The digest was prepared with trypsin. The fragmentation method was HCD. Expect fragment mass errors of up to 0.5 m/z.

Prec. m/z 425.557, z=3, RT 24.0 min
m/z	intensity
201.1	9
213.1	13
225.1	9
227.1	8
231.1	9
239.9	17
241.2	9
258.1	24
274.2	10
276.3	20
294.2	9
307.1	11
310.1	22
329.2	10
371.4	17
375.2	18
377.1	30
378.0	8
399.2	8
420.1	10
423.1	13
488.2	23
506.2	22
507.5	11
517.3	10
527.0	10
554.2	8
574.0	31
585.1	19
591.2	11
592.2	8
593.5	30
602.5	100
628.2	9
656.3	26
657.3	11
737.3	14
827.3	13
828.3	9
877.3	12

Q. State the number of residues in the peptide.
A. 11 residues in total.

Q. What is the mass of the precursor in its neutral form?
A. The expression (m/z − 1.00728) × 3 evaluates to 1273.649 Da.

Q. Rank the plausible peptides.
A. AGLREELETEK 0.99

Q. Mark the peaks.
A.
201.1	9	?
213.1	13	?
225.1	9	?
227.1	8	?
231.1	9	?
239.9	17	?
241.2	9	?
258.1	24	y2-H2O
274.2	10	?
276.3	20	?
294.2	9	?
307.1	11	?
310.1	22	y5++
329.2	10	?
371.4	17	?
375.2	18	?
377.1	30	y3
378.0	8	y3 isotope
399.2	8	?
420.1	10	?
423.1	13	?
488.2	23	y4-H2O
506.2	22	y4
507.5	11	?
517.3	10	y8++
527.0	10	?
554.2	8	?
574.0	31	y9++
585.1	19	?
591.2	11	?
592.2	8	?
593.5	30	y10-H2O++
602.5	100	y10++
628.2	9	?
656.3	26	b6
657.3	11	b6 isotope
737.3	14	?
827.3	13	?
828.3	9	?
877.3	12	y7

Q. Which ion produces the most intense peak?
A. m/z 602.5 is identified as y10++, representing the last 10 residues (GLREELETEK), charge 2+.